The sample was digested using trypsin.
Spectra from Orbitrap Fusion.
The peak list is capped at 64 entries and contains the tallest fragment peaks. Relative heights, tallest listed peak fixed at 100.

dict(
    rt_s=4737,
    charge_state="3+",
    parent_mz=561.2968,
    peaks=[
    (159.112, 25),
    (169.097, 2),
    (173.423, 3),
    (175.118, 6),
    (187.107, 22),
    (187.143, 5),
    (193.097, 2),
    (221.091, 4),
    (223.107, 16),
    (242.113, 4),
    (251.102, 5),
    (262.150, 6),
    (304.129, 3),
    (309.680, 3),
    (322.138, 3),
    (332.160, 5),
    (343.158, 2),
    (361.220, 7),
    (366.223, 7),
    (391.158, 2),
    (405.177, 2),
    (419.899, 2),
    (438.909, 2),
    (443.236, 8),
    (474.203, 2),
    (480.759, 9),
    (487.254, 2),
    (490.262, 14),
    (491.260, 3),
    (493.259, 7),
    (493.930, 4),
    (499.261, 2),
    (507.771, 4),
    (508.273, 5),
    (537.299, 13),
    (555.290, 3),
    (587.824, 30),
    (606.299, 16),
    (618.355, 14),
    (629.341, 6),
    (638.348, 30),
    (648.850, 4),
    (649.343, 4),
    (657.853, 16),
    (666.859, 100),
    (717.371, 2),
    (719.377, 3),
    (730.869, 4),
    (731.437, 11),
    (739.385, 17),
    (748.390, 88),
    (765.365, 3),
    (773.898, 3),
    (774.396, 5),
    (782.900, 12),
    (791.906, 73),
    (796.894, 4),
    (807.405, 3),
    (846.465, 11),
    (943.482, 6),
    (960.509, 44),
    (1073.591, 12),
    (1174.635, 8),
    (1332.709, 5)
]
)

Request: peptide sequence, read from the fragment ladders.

Converting the precursor at m/z 561.2968 (3+) to neutral mass gives 1680.869 Da.

y-ion series, C-terminus onward, starting at 19.018 (water plus a proton):
y1 175.118: +156.100 = R
y2 262.150: +87.032 = S
y3 361.220: +99.070 = V
y4 490.262: +129.042 = E
y5 618.355: +128.093 = K
y6 731.437: +113.082 = L/I
y7 846.465: +115.028 = D
y8 960.509: +114.044 = N
y9 1073.591: +113.082 = L/I
y10 1174.635: +101.044 = T
y12 1332.709: +158.074 = maybe A + S, or G + T; order not shown
Subtract the last y ion from the whole peptide (MH+): 349.17 = a gap of unknown composition

Result: <349.17><158.074>TLNDLKEVSR, incomplete where a mass is shown. Mass does not tell L from I, so L stands for either.

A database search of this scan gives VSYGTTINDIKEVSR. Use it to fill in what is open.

- VSY: calculated 349.164, observed 349.17
- GT: calculated 158.069, observed 158.074
Whole peptide: calculated 1680.868 Da, measured 1680.869.

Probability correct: 0.99
Ions assigned:
159.112,a2
169.097,b2-H2O
175.118,y1
187.107,b2
193.097,internal YG-CO
221.091,internal YG
223.107,internal SY-CO
251.102,internal SY
262.150,y2
304.129,internal YGT-H2O
309.680,y5^2+
322.138,internal YGT
332.160,b3-H2O
343.158,internal IND
361.220,y3
366.223,y6^2+
480.759,y8^2+
490.262,y4
499.261,y13^3+
537.299,y9^2+
555.290,precursor-H2O^3+
587.824,y10^2+
618.355,y5
629.341,y11-H2O^2+
638.348,y11^2+
657.853,y12-H2O^2+
666.859,y12^2+
731.437,y6
739.385,y13-H2O^2+
748.390,y13^2+
782.900,y14-H2O^2+
791.906,y14^2+
846.465,y7
943.482,y8-NH3
960.509,y8
1073.591,y9
1174.635,y10
1332.709,y12